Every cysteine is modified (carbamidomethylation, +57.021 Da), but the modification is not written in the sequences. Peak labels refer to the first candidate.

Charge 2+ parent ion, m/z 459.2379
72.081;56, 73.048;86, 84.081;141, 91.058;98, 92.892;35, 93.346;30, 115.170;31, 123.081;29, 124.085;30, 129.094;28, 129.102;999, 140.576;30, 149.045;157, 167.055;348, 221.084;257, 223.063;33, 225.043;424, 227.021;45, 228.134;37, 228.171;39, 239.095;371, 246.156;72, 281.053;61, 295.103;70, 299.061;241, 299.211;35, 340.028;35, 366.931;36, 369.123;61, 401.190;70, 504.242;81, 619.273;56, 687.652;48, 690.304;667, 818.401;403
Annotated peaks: 246.156 (y2), 504.242 (y4), 619.273 (y5), 690.304 (y6), 818.401 (y7), 228.171 (b2), 299.211 (b3), 401.190 (y7-NH3(2+)), 72.081 (Imm-V), 84.081 (Imm-K-NH3)
Possible identities:
#1 VKADEEAR [0.99]
Molecular formula: C37H64N12O15
Calculated monoisotopic mass: 916.4614 Da
Cleavages seen: 5 of 7
Species: Flavobacterium johnsoniae
Residues the ladder does not order: A7-R8

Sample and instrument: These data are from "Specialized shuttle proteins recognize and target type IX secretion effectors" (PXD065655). The sample derives from Flavobacterium johnsoniae. Sample conditions: strain: CJ1827 (streptomycin-resistant derivative of ATCC 17061); material: cell lysate; medium: Casitone Yeast Extract (CYE); extract: anti-GFP co-immunoprecipitation after DSSO cross-linking. Protein cleavage by trypsin. Instrument used: Q Exactive Plus. The software merged each recognised isotope cluster into one peak at charge 1.